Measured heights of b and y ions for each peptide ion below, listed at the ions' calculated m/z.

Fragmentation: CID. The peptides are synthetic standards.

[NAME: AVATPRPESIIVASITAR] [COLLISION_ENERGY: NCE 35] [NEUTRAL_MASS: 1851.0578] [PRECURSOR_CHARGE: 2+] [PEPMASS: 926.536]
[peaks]
* 343.198 -> 29 b4,
* 460.288 -> 29 y4,
* 511.785 -> 29 b10++,
* 515.816 -> 29 y10++,
* 547.320 -> 71 y5,
* 568.327 -> 143 b11++,
* 596.352 -> 243 b6,
* 618.357 -> 243 y6,
* 653.380 -> 29 b13++,
* 693.404 -> 29 b7,
* 696.896 -> 29 b14++,
* 706.915 -> 29 y13++,
* 717.425 -> 129 y7,
* 753.438 -> 43 b15++,
* 755.441 -> 243 y14++,
* 803.962 -> 29 b16++,
* 805.965 -> 200 y15++,
* 822.447 -> 286 b8,
* 830.509 -> 286 y8,
* 839.480 -> 71 b17++,
* 841.483 -> 14 y16++,
* 891.018 -> 257 y17++,
* 909.479 -> 171 b9,
* 943.594 -> 114 y9,
* 1022.563 -> 143 b10,
* 1030.625 -> 486 y10,
* 1135.647 -> 171 b11,
* 1159.668 -> 43 y11,
* 1234.715 -> 243 b12,
* 1256.721 -> 1000 y12,
* 1305.753 -> 200 b13,
* 1392.785 -> 129 b14,
* 1505.869 -> 114 b15,
* 1606.916 -> 100 b16,
* 1677.953 -> 171 b17
$$$$

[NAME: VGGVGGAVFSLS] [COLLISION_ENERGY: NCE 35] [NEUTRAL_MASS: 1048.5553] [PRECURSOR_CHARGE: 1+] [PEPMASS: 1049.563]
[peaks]
* 453.234 -> 92 y4,
* 498.267 -> 149 b7,
* 552.303 -> 149 y5,
* 597.336 -> 253 b8,
* 623.340 -> 23 y6,
* 680.361 -> 471 y7,
* 737.383 -> 80 y8,
* 744.404 -> 379 b9,
* 831.436 -> 172 b10,
* 836.451 -> 23 y9,
* 893.473 -> 126 y10,
* 944.520 -> 1000 b11,
* 950.494 -> 23 y11
$$$$

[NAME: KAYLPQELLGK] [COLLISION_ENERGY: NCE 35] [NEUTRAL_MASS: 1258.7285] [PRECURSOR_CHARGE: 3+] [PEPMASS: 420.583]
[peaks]
* 147.113 -> 20 y1,
* 200.139 -> 20 b2,
* 204.134 -> 140 y2,
* 215.655 -> 40 y4++,
* 280.176 -> 20 y5++,
* 287.173 -> 90 b5++,
* 317.218 -> 230 y3,
* 351.203 -> 360 b6++,
* 363.203 -> 100 b3,
* 392.732 -> 760 y7++,
* 430.302 -> 330 y4,
* 449.274 -> 60 y8++,
* 472.266 -> 170 b8++,
* 476.287 -> 1000 b4,
* 528.808 -> 90 b9++,
* 557.319 -> 20 b10++,
* 559.345 -> 700 y5,
* 566.324 -> 20 y10++,
* 573.340 -> 70 b5,
* 687.404 -> 110 y6,
* 701.398 -> 80 b6,
* 784.456 -> 30 y7,
* 830.441 -> 60 b7,
* 943.525 -> 10 b8
$$$$

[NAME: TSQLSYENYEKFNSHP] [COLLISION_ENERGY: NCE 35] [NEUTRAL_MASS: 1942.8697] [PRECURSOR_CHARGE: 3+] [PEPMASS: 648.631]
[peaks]
* 317.146 -> 50 b3,
* 365.188 -> 10 y6++,
* 430.230 -> 90 b4,
* 454.204 -> 10 y4,
* 511.241 -> 20 y8++,
* 517.262 -> 40 b5,
* 568.262 -> 80 y9++,
* 601.273 -> 50 y5,
* 632.783 -> 120 y10++,
* 714.315 -> 340 y11++,
* 729.368 -> 10 y6,
* 757.831 -> 1000 y12++,
* 809.368 -> 10 b7,
* 814.373 -> 890 y13++,
* 878.402 -> 570 y14++,
* 914.910 -> 50 b15++,
* 921.918 -> 40 y15++,
* 923.411 -> 30 b8
$$$$

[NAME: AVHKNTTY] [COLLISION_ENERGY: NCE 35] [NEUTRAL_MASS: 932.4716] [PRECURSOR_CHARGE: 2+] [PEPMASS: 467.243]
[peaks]
* 171.113 -> 20 b2,
* 182.081 -> 110 y1,
* 283.129 -> 50 y2,
* 308.172 -> 80 b3,
* 376.706 -> 270 b7++,
* 382.190 -> 1000 y6++,
* 384.177 -> 20 y3,
* 431.725 -> 80 y7++,
* 436.267 -> 90 b4,
* 626.314 -> 150 y5,
* 651.357 -> 50 b6,
* 752.405 -> 90 b7,
* 763.373 -> 130 y6
$$$$

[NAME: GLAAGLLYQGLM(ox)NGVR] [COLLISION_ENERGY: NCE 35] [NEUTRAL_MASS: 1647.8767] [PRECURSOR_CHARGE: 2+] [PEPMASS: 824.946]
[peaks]
* 274.187 -> 20 y2,
* 313.187 -> 30 b4,
* 331.209 -> 100 y3,
* 370.208 -> 40 b5,
* 445.252 -> 230 y4,
* 483.293 -> 200 b6,
* 527.261 -> 10 y9++,
* 592.287 -> 310 y5,
* 596.377 -> 470 b7,
* 640.345 -> 20 y11++,
* 668.856 -> 50 y12++,
* 704.374 -> 150 y13++,
* 705.371 -> 150 y6,
* 739.893 -> 130 y14++,
* 759.440 -> 430 b8,
* 762.393 -> 870 y7,
* 796.435 -> 460 y15++,
* 887.499 -> 490 b9,
* 890.451 -> 560 y8,
* 944.520 -> 110 b10,
* 1053.515 -> 1000 y9,
* 1057.604 -> 220 b11,
* 1166.599 -> 420 y10,
* 1204.639 -> 260 b12,
* 1279.683 -> 70 y11,
* 1318.682 -> 110 b13,
* 1336.704 -> 100 y12,
* 1375.704 -> 30 b14,
* 1407.741 -> 20 y13,
* 1474.772 -> 160 b15
$$$$

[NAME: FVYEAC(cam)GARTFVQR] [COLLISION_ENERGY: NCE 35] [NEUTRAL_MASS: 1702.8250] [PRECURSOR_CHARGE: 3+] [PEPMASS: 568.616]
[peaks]
* 247.144 -> 167 b2,
* 410.207 -> 19 b3,
* 467.764 -> 37 y8++,
* 539.250 -> 19 b4,
* 547.780 -> 37 y9++,
* 583.298 -> 148 y10++,
* 647.820 -> 185 y11++,
* 729.351 -> 1000 y12++,
* 778.886 -> 56 y13++
$$$$

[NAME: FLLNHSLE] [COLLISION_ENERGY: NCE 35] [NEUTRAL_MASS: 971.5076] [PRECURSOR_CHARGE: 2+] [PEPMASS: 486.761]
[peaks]
* 148.060 -> 120 y1,
* 261.145 -> 370 y2,
* 348.177 -> 20 y3,
* 356.692 -> 50 b6++,
* 374.244 -> 40 b3,
* 413.235 -> 60 b7++,
* 599.278 -> 180 y5,
* 625.346 -> 40 b5,
* 712.362 -> 1000 y6,
* 825.446 -> 510 y7
$$$$